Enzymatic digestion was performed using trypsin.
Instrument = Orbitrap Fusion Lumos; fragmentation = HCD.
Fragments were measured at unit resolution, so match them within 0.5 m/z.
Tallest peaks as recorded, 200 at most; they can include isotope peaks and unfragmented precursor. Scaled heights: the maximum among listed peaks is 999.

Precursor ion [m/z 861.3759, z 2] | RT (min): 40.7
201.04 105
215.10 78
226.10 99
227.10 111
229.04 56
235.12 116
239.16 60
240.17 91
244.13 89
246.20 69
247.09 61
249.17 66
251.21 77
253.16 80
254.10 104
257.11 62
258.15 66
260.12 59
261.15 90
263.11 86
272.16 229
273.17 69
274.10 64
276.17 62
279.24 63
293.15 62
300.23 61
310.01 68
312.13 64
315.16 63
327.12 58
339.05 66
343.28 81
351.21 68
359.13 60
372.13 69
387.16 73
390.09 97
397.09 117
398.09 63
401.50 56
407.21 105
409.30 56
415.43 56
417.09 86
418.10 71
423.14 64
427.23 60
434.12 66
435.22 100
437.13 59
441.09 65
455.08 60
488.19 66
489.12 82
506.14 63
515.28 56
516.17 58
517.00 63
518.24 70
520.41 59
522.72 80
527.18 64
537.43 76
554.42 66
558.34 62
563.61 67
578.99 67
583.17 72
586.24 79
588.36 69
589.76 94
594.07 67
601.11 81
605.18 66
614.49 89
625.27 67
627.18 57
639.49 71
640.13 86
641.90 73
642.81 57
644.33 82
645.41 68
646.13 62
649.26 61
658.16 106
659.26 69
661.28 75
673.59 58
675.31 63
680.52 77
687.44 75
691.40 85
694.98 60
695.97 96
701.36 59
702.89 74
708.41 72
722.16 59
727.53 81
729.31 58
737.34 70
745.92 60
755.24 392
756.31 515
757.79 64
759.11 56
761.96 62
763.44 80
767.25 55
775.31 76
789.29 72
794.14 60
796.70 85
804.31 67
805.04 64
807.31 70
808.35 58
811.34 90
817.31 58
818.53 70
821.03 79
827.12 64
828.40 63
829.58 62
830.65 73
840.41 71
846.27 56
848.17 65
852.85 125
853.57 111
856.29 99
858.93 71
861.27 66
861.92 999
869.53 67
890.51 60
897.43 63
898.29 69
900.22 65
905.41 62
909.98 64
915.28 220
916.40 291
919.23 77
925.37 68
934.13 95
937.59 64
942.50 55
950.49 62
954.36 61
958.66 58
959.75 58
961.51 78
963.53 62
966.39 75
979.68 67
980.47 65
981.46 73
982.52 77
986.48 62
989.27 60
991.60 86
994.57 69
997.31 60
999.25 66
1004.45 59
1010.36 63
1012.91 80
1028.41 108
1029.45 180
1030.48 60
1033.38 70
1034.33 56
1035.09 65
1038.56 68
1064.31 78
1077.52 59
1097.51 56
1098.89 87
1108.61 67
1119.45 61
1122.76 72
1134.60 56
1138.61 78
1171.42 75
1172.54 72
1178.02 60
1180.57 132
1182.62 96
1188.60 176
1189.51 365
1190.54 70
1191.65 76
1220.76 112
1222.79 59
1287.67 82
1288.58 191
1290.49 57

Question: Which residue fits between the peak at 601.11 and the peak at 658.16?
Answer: Delta = 57.05; match: glycine (G) (residue mass 57.02).

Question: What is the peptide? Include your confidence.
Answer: EAAYVC[+57.0215]LC[+57.0215]PGGFSGPH 99%

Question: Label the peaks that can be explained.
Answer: 201.04 b2; 244.13 a3; 253.16 y2; 254.10 b3-H2O; 272.16 b3; 310.01 y3; 397.09 y4; 417.09 b4-H2O; 435.22 b4; 516.17 b5-H2O; 601.11 y6; 658.16 y7; 755.24 y8; 789.29 b7-H2O; 807.31 b7; 915.28 y9; 1028.41 y10; 1064.31 b9; 1188.60 y11